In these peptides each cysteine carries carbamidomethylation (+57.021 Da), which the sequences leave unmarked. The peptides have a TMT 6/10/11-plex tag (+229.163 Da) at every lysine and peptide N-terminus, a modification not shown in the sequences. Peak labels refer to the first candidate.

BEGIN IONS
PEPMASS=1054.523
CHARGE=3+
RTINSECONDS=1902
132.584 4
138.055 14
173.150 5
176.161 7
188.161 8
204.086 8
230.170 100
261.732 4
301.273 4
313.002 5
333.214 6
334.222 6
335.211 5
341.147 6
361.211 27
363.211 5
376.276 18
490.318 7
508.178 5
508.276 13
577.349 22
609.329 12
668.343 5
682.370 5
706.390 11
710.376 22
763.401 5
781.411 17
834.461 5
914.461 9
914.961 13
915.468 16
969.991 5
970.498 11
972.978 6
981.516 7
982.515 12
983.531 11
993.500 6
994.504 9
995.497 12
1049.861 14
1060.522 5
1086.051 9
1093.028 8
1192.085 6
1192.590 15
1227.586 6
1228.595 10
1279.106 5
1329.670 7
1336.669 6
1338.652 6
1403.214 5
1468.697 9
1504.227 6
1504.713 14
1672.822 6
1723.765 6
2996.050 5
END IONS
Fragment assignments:
- y(1) +K, 376.276
- y(2) +N, 490.318
- y(3) +S, 577.349
- y(4) +E, 706.390
- y(5) +Q, 834.461
- y(6) +F, 981.516
- b(1) +M, 361.211
- b(2) +F, 508.276
- b(3) +T, 609.329
- b(4) +T, 710.376
- b(5) +A, 781.411
- b(7) +PD, 993.500
- b(17)²⁺, 1228.595
- b(5)-H2O, 763.401
- a(1), 333.214
- int(PDQ), 341.147
- tag ion, 230.170
Rank 1: MFTTAPDQVDKEDEDFQESNK
Confidence in the match: 99%
Other candidates: none found
Mods: only the fixed ones
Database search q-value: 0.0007
Precursor neutral mass: 3160.547 Da
Order not shown by the fragments: P6-D7, Q8-D15

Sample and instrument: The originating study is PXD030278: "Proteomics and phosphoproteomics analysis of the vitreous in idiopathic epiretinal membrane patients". The biological source of the sample is Homo sapiens. The study characterizes the vitreous proteome and phosphoproteome of patients with idiopathic epiretinal membrane, compared with patients with idiopathic macular hole as controls, to find fibrosis-related biomarkers and therapeutic targets. Samples were TMT-labelled and pooled, with parallel reaction monitoring used for verification. Experimental condition: material: vitreous humor. Enzyme: trypsin. Fragment spectra were generated by HCD and measured on Orbitrap Exploris 480.